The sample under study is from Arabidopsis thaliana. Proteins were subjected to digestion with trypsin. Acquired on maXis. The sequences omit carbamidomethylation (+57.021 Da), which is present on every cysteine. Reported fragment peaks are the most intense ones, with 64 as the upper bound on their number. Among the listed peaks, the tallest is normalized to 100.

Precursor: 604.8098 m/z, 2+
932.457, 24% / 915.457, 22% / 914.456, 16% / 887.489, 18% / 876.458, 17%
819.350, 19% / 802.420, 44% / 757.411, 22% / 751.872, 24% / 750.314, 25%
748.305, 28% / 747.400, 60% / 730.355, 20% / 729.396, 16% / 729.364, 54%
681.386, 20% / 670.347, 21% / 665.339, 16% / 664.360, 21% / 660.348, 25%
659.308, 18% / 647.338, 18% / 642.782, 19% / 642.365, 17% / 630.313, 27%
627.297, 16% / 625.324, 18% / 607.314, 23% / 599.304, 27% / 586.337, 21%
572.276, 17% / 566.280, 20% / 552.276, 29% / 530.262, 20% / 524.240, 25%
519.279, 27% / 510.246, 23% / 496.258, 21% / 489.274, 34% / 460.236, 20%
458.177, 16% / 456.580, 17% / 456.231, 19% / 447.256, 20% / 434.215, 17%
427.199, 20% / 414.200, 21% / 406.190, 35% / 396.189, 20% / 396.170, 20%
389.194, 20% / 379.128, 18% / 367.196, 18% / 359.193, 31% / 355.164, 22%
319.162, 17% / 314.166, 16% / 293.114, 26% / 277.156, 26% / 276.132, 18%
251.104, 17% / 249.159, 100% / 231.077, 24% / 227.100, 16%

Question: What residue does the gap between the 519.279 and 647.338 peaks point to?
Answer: A gap of 128.059 fits glutamine (Q), residue mass 128.059.

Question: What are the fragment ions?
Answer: 249.159 [a2] | 277.156 [b2] | 319.162 [y3] | 414.200 [internal EGVQ] | 519.279 [y5] | 630.313 [y6-NH3] | 647.338 [y6] | 914.456 [y9-H2O]

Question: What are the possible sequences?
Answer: LYEGVQLSDGK (almost certain)

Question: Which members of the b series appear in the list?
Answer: b2.

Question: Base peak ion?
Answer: At m/z 249.159: a2, corresponding to the first 2 residues (LY), charge 1+, minus CO.